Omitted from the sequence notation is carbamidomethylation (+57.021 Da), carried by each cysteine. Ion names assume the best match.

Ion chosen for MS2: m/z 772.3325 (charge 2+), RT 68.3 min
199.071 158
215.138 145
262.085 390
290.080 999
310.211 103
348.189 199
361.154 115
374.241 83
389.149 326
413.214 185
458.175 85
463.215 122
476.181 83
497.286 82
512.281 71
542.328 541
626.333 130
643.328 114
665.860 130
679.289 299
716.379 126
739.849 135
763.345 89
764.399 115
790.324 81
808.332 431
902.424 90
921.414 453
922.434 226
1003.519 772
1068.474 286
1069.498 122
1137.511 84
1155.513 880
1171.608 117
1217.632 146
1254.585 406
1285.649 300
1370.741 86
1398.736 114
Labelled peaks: {"348.189": "y4", "463.215": "y5", "679.289": "y7", "808.332": "y8", "921.414": "y9", "1155.513": "y11", "1254.585": "y12", "290.080": "b2", "389.149": "b3", "476.181": "b4", "790.324": "y8-H2O", "1137.511": "y11-H2O", "262.085": "a2", "361.154": "a3"}
Candidate: CEVSFLESEDGSGK
Confidence: 99%
Elemental formula: C63H98N16O27S
Monoisotopic mass: 1542.6508 Da
Share of listed intensity explained: 52%
Cleavages seen: 8 of 13
Observed mass: 1542.650 Da
Order taken from the database: C1-E2, S8-E9, G11-K14

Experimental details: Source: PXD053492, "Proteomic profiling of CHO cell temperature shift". The sample was prepared from Cricetulus griseus. Sample details: strain: CHO-K1 (monoclonal antibody producing); material: cells; medium: SFM-II; treatment: 37 °C (no shift). Proteins were cut into peptides with trypsin. The mass spectrometer used was Orbitrap Eclipse, with HCD as the fragmentation method.